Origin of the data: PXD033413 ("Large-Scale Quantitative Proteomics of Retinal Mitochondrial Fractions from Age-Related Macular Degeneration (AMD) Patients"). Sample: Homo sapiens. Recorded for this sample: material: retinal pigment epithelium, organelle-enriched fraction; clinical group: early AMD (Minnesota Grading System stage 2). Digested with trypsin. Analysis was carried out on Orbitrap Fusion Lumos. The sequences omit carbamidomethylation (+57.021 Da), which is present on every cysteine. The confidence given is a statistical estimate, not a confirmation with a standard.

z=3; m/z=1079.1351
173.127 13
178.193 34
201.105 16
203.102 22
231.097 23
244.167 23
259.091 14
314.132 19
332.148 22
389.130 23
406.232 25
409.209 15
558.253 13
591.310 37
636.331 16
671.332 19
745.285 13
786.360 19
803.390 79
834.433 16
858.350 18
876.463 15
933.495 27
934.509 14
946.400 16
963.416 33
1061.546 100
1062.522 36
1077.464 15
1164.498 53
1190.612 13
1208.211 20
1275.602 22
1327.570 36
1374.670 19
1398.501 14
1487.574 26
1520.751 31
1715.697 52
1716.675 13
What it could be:
1. KVYELSNVQEDSQPMCYSNCPDGQSTAK, probability 90%
Share of listed intensity explained: 63%; Backbone bonds with an ion: 13 of 27; Protein: Intercellular adhesion molecule 1 (ICAM1, P05362); Protein positions: 77-104; Species: Homo sapiens
Ions assigned:
173.127 13 (n/a)
178.193 34 (n/a)
201.105 16 (n/a)
203.102 22 (n/a)
231.097 23 (n/a)
244.167 23 (n/a)
259.091 14 (n/a)
314.132 19 (n/a)
332.148 22 (n/a)
389.130 23 (int(PMC))
406.232 25 (y4+)
409.209 15 (b7-NH3++)
558.253 13 (n/a)
591.310 37 (y6+)
636.331 16 (n/a)
671.332 19 (n/a)
745.285 13 (n/a)
786.360 19 (y8-NH3+)
803.390 79 (y8+)
834.433 16 (b7+)
858.350 18 (y15++)
876.463 15 (n/a)
933.495 27 (b8+)
934.509 14 (n/a)
946.400 16 (y9-NH3+)
963.416 33 (y9+)
1061.546 100 (b9+)
1062.522 36 (n/a)
1077.464 15 (y10+)
1164.498 53 (y11+)
1190.612 13 (b10+)
1208.211 20 (n/a)
1275.602 22 (n/a)
1327.570 36 (y12+)
1374.670 19 (b12-H2O+)
1398.501 14 (n/a)
1487.574 26 (y13+)
1520.751 31 (b13+)
1715.697 52 (y15+)
1716.675 13 (n/a)